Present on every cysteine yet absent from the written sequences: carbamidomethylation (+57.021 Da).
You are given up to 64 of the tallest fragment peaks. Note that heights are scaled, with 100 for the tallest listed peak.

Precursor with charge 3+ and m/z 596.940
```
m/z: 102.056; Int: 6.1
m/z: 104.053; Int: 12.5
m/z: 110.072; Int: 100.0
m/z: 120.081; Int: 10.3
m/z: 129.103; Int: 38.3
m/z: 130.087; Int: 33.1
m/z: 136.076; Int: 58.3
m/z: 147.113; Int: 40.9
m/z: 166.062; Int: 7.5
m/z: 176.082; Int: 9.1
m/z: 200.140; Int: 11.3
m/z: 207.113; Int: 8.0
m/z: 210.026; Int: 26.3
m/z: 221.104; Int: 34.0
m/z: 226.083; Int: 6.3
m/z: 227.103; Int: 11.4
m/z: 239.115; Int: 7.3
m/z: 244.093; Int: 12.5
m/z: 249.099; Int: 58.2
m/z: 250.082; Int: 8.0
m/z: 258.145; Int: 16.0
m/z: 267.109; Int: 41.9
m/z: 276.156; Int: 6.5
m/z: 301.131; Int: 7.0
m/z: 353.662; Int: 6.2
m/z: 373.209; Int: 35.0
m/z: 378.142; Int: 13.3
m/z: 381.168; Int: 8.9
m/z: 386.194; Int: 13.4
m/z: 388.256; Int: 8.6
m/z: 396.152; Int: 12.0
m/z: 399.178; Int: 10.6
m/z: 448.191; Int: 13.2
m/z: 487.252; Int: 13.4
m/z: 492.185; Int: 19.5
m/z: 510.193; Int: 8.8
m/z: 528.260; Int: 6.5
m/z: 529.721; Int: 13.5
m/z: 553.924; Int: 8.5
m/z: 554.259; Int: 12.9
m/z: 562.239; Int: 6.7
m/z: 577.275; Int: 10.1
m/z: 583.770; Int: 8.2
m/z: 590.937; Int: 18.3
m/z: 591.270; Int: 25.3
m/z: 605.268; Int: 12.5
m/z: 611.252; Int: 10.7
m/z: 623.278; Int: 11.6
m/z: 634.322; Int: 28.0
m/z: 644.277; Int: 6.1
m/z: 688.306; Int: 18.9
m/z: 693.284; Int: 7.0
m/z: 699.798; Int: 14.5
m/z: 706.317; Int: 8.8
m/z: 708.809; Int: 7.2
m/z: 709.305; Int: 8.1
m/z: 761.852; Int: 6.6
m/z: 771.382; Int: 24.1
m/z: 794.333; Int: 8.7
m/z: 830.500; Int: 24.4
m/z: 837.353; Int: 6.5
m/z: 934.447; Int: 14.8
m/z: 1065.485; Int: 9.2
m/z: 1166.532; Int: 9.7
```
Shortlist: {"EHENITMYHFNPEK": "99%"}
Mods: none
Elemental formula: C79H113N21O25S
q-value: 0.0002
Source protein: Uncharacterized protein (PF3D7_0608600, C6KST4)
Species: Plasmodium falciparum
Precursor neutral mass: 1787.798 Da
Order not shown by the fragments: none
Fragment matches: imm H at 110.072 | imm Y at 136.076 | b2-H2O at 249.099 | b2 at 267.109 | y1 at 147.113 | y1-H2O at 129.103 | y3 at 373.209 | y1-NH3 at 130.087 | y5 at 634.322 | parent-NH3+++ at 591.270 | y6 at 771.382 | b4-H2O at 492.185 | parent-H2O+++ at 590.937 | y2-H2O at 258.145 | y7 at 934.447 | b11-H2O++ at 699.798 | y4 at 487.252 | y6++ at 386.194 | b3-H2O at 378.142 | y13+++ iso1 at 554.259 | b5-H2O at 605.268 | int(EN) at 244.093 | imm M at 104.053 | b3 at 396.152 | b5 at 623.278 | int(PE) at 227.103 | int(HFN) at 399.178 | imm F at 120.081 | y9 at 1166.532 | y8 at 1065.485 | b6-H2O at 706.317 | b4 at 510.193 | y13+++ at 553.924 | y9++ at 583.770 | b11++ iso1 at 709.305 | a2 at 239.115 | b11++ at 708.809 | int(YH) at 301.131 | int(YHFN) at 562.239 | y12++ at 761.852 | b7-H2O at 837.353 | y2 at 276.156 | int(EN-H2O) at 226.083 | b6-H2O++ at 353.662 | a1 at 102.056

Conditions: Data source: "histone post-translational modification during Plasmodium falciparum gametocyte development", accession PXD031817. Species: Plasmodium falciparum 3D7. Recorded for this sample: strain: 3D7; material: gametocytes; extract: acid-extracted histones, in-gel digest. Protease: trypsin. The instrument in this experiment was Q Exactive Plus.